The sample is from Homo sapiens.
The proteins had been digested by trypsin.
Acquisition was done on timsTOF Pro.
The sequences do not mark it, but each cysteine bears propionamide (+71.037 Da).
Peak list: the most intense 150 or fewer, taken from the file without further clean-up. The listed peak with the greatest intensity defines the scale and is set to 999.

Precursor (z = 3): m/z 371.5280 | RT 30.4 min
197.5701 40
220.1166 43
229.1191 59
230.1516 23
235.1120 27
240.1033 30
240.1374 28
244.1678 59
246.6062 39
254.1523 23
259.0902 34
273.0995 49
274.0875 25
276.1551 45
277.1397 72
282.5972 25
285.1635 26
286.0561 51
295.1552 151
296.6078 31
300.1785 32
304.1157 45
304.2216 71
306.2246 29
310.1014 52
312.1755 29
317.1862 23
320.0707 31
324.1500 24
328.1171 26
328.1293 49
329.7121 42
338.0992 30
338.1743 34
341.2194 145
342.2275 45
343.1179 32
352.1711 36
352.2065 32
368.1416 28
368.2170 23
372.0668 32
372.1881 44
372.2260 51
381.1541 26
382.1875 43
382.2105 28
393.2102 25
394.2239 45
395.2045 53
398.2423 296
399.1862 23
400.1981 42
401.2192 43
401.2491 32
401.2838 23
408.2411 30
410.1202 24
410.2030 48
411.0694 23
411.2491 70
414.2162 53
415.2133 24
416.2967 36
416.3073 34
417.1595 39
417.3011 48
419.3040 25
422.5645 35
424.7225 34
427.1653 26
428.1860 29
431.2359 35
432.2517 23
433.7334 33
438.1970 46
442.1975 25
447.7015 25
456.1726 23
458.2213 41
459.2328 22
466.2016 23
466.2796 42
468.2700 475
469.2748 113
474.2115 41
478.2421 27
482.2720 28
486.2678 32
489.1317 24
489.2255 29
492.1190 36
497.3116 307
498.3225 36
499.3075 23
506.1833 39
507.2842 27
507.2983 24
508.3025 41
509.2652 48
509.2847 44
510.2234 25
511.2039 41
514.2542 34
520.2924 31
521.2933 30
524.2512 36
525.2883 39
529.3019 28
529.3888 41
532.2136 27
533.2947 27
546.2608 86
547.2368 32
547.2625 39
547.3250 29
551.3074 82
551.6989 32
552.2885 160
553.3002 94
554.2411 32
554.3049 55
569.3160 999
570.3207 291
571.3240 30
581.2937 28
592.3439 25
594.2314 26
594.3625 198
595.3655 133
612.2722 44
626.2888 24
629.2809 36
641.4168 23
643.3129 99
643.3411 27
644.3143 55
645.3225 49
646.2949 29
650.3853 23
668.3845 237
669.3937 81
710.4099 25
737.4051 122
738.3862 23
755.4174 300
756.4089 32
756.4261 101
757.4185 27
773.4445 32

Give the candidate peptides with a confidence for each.
VEESVTGVHR 99%

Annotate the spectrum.
312.1755 y2, 411.2491 y3, 468.2700 y4, 569.3160 y5, 285.1635 y5^2+, 668.3845 y6, 755.4174 y7, 229.1191 b2, 295.1552 y2-17, 394.2239 y3-17, 551.3074 y5-18, 552.2885 y5-17, 276.1551 y5-18^2+, 737.4051 y7-18, 738.3862 y7-17, 433.7334 y8-18^2+, 395.2045 int(TGVH), 469.2748 y4 iso1, 570.3207 y5 iso1, 571.3240 y5 iso2, 669.3937 y6 iso1, 756.4261 y7 iso1

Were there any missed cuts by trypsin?
Count: 0.

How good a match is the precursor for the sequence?
A theoretical m/z of 371.5280 puts the error at 0.0 ppm.

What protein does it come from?
S-adenosylhomocysteine hydrolase-like protein 1 (AHCYL1, O43865), residues 252 to 261 (not unique: other genes encoding it, 1).

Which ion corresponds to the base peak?
m/z 569.3160 is identified as y5, representing the last 5 residues (TGVHR), charge 1+.